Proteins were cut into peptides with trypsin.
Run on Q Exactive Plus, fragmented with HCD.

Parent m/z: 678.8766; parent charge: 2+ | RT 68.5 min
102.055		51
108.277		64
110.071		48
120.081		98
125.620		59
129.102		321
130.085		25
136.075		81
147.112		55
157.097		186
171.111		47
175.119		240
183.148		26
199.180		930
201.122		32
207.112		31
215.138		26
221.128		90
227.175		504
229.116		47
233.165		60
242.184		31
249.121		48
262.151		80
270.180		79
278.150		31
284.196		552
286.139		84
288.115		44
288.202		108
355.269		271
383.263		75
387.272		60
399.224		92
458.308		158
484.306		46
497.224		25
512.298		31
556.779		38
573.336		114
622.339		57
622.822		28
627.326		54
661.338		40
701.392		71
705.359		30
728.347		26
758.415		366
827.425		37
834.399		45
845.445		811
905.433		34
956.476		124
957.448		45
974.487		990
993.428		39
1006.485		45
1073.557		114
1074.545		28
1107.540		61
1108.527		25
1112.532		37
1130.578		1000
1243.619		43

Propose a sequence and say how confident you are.
LLGVESGQDAVIR
Estimated probability: 99%

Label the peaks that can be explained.
1130.58 [y11] | 974.49 [y9] | 199.18 [a2] | 845.45 [y8] | 284.20 [b3] | 227.18 [b2] | 758.42 [y7] | 129.10 [int(GV-CO)] | 355.27 [a4] | 175.12 [y1] | 157.10 [int(GV)] | 458.31 [y4] | 956.48 [y9-H2O] | 1073.56 [y10] | 573.34 [y5] | 288.20 [y2] | 399.22 [int(LGVE)] | 286.14 [int(GVE)] | 270.18 [int(LGV)] | 383.26 [b4] | 701.39 [y6] | 387.27 [y3] | 622.34 [y12^2+] | 102.06 [Imm-E] | 229.12 [int(VE)] | 171.11 [int(LG)] | 201.12 [int(VE-CO)]